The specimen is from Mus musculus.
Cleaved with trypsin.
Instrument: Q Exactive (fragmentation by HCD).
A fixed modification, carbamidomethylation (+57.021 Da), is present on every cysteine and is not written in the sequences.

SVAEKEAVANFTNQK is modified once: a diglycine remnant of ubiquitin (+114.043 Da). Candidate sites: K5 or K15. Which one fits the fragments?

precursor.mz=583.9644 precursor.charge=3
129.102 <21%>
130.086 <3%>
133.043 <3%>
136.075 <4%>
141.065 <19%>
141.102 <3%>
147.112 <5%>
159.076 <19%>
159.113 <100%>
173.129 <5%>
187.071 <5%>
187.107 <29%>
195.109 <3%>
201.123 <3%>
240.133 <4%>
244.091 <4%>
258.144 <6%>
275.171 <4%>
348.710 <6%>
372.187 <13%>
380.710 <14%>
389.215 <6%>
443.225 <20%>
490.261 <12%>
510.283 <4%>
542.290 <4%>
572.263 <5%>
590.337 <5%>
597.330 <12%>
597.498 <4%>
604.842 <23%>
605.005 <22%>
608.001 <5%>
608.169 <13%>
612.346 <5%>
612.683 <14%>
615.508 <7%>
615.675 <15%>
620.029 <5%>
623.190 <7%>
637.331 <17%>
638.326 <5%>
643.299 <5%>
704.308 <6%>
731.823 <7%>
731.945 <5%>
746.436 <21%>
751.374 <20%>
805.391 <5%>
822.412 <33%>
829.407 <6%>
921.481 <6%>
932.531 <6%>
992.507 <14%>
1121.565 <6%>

The modification resides on K5; written in full, SVAEK[GG]EAVANFTNQK. K5 fits y5 at 637.331, y7 at 822.412 and y9 at 992.507; the alternative, K15, fails to.

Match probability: 0.99
Assignments: {"y1": 147.112, "y2": 275.171, "y3": 389.215, "y3^2": 195.109, "y4": 490.261, "y5": 637.331, "y6": 751.374, "y7": 822.412, "y8": 921.481, "y9": 992.507, "y10": 1121.565, "b2": 187.107, "b3": 258.144, "b7": 829.407, "y1-H2O": 129.102, "y1-NH3": 130.086, "y3-NH3": 372.187, "y7-NH3": 805.391, "b3-H2O": 240.133, "a2": 159.113, "internal-AEK[GG]": 443.225, "internal-VAEK[GG]": 542.290, "internal-AEK[GG]E": 572.263}